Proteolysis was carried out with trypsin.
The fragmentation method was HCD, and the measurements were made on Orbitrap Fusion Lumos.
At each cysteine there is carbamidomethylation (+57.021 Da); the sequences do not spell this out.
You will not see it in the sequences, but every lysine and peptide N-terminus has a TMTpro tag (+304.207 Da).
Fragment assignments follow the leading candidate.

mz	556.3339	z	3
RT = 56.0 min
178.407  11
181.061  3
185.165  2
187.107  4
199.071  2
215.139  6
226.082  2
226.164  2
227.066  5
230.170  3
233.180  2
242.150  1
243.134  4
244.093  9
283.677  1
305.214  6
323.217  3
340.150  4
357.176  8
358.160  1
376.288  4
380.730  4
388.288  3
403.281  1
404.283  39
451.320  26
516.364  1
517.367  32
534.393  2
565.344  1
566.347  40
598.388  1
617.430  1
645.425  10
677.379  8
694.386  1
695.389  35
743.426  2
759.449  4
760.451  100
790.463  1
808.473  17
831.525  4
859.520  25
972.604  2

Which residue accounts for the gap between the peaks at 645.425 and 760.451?
Delta = 115.026; match: aspartate (D) (residue mass 115.027).

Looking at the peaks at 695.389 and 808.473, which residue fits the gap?
Between the peaks lies a gap of 113.084, matching leucine or isoleucine (L/I), for which the residue mass is 113.084.

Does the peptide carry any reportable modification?
Modifications to report: none.

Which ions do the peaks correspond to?
451.320,y1
226.164,y1(2+)
566.347,y2
283.677,y2(2+)
695.389,y3
808.473,y4
404.283,b1
517.367,b2
645.425,b3
760.451,b4
859.520,b5
972.604,b6
677.379,y3-18
790.463,y4-18
743.426,b4-17
376.288,a1
617.430,a3
831.525,a5
215.139,internal LE-28
242.150,internal IQ
243.134,internal LE
244.093,internal QD
340.150,internal LED-18
357.176,internal IQD
358.160,internal LED
305.214,intact tag

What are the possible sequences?
VIQDVLEDK
Posterior probability: 99%
Also possible: none close